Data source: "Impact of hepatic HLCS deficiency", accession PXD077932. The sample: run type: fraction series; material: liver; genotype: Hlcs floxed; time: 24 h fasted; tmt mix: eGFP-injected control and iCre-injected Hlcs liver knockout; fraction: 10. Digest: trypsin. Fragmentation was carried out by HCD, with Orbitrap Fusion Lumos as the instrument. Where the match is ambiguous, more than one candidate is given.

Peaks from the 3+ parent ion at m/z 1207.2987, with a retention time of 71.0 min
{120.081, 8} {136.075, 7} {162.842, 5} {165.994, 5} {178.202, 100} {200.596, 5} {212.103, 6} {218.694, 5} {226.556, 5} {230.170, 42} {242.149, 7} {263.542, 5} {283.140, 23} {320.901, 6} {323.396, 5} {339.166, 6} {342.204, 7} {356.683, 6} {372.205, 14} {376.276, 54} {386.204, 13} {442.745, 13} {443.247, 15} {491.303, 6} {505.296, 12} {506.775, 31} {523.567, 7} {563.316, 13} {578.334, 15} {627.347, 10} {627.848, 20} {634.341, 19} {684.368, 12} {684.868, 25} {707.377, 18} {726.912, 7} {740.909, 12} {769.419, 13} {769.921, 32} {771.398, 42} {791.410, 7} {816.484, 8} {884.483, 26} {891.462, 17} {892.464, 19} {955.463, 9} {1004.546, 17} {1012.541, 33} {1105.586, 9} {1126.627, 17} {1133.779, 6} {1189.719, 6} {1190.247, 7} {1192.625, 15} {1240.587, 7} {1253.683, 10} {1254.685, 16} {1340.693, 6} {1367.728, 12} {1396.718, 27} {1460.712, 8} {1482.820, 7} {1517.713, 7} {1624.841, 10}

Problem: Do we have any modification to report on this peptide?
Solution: Yes. The peptide carries the following: a TMT 6/10/11-plex tag on the N-terminus, oxidation on M24 and a TMT 6/10/11-plex tag on K28.

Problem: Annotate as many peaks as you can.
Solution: 376.28: y1 +K[+229.1629], 491.30: y2 +D, 578.33: y3 +S, 707.38: y4 +E, 955.46: y6 +TM[+15.9949], 1460.71: y11, 505.30: b2 +[+229.1629]-FQ, 634.34: b3 +E, 771.40: b4 +H, 386.20: b4^2, 884.48: b5 +L, 442.75: b5^2, 1012.54: b6 +Q, 506.78: b6^2, 563.32: b7^2 +L, 1253.68: b8 +Q, 627.35: b8^2, 1367.73: b9 +N, 684.37: b9^2, 740.91: b10^2 +L, 769.42: b11^2 +G, 891.46: y6-CH4SO, 1004.55: y7-CH4SO, 1105.59: y8-CH4SO, 1192.63: y9-CH4SO, 1396.72: y11-CH4SO, 212.10: int. NP, 242.15: int. LQ, 283.14: int. NPA, 120.08: imm. F, 230.17: intact tag, 892.46: y6-CH4SO 13C

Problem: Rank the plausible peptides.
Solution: [+229.1629]-FQEHLQLQNLGINPANIGFSTLTM[+15.9949]ESDK[+229.1629] [99%]

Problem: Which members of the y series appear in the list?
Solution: y1, y2, y3, y4, y6 and y11.

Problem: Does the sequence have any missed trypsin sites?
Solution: It has none.